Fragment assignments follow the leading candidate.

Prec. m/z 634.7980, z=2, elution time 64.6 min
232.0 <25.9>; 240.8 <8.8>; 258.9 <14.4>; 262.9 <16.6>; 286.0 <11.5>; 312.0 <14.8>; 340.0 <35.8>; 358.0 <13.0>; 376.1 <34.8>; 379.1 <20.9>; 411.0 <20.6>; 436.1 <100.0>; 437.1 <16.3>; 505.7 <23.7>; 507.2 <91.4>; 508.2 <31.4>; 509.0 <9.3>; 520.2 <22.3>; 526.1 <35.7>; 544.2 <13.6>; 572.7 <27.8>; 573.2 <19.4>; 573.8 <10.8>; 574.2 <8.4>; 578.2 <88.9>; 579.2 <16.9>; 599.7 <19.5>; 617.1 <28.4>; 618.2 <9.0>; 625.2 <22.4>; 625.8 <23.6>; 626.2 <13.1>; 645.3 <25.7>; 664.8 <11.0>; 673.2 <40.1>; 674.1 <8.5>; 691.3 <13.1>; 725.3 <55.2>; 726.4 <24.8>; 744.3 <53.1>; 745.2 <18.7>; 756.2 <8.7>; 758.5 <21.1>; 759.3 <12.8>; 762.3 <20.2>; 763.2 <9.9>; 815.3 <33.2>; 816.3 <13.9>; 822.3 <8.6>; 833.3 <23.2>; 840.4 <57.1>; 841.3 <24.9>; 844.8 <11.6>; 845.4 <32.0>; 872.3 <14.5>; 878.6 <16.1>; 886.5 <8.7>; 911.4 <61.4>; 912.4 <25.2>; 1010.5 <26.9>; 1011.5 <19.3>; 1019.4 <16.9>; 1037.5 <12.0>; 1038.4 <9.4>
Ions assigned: 232.0 = y(2), 379.1 = y(3), 436.1 = y(4), 507.2 = y(5), 578.2 = y(6), 725.3 = y(7), 840.4 = y(8), 911.4 = y(9), 1010.5 = y(10), 505.7 = y(10)++, 358.0 = b(3), 544.2 = b(5), 691.3 = b(6), 762.3 = b(7), 833.3 = b(8), 1037.5 = b(10), 822.3 = y(8)-H2O, 340.0 = b(3)-H2O, 526.1 = b(5)-H2O, 673.2 = b(6)-H2O, 744.3 = b(7)-H2O, 815.3 = b(8)-H2O, 872.3 = b(9)-H2O, 1019.4 = b(10)-H2O, 625.8 = precursor-H2O++, 437.1 = y(4) M+1, 508.2 = y(5) M+1, 579.2 = y(6) M+1, 674.1 = b(6)-H2O M+1, 726.4 = y(7) M+1, 745.2 = b(7)-H2O M+1, 763.2 = b(7) M+1, 816.3 = b(8)-H2O M+1, 841.3 = y(8) M+1, 912.4 = y(9) M+1, 1011.5 = y(10) M+1, 1038.4 = b(10) M+1
Peptide call: EEVADFAAGFGR
Reliability: 0.99
Molecular formula: C56H81N15O19 | Explained intensity: 71% | Observed mass: 1267.581 Da

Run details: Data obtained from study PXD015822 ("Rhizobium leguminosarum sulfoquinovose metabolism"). The biological material was derived from Rhizobium cf. leguminosarum. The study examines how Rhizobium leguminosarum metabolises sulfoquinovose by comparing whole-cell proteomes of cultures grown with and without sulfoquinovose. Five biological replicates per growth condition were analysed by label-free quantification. Experimental condition: material: whole cell lysate; treatment: sulfoquinovose. Peptides were produced with trypsin as the protease. The peptide ions were fragmented by CID; the mass spectrometer was LTQ Orbitrap Elite. Fragment tolerance: 0.5 m/z.